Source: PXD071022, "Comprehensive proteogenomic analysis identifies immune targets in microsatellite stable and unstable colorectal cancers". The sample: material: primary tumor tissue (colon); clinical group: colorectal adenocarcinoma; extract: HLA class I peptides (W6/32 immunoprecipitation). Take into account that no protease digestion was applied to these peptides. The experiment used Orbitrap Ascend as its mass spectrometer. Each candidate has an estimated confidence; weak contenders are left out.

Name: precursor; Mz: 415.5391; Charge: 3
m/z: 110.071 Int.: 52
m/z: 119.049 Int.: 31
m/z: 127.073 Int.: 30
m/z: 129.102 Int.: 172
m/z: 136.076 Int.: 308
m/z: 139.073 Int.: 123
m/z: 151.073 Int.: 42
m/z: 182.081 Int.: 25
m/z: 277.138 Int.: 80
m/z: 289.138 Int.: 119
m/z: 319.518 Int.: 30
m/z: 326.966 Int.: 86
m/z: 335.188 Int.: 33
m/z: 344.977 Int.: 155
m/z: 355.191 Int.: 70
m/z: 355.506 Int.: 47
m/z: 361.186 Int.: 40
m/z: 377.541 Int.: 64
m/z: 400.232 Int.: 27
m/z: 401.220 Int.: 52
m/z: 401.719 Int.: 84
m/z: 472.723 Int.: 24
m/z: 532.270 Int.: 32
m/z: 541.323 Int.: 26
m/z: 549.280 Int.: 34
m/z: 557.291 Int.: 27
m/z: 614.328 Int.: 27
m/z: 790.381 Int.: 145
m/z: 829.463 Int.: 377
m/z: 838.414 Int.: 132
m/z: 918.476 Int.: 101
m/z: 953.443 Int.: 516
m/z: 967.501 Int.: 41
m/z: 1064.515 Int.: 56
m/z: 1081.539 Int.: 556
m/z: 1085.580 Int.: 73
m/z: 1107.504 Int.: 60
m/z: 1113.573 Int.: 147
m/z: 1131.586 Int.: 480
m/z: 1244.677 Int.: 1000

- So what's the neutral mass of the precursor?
  1243.595 Da [(m/z − 1.00728) × 3].

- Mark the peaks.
  136.076 [Imm-Y] | 182.081 [y(1)] | 355.191 [y(5)²⁺] | 361.186 [y(8)³⁺] | 532.270 [b(8)²⁺] | 838.414 [y(6)] | 953.443 [y(7)] | 1064.515 [y(8)-NH3] | 1081.539 [y(8)]

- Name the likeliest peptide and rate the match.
  YKDENRTRY
Confidence in the match: 0.99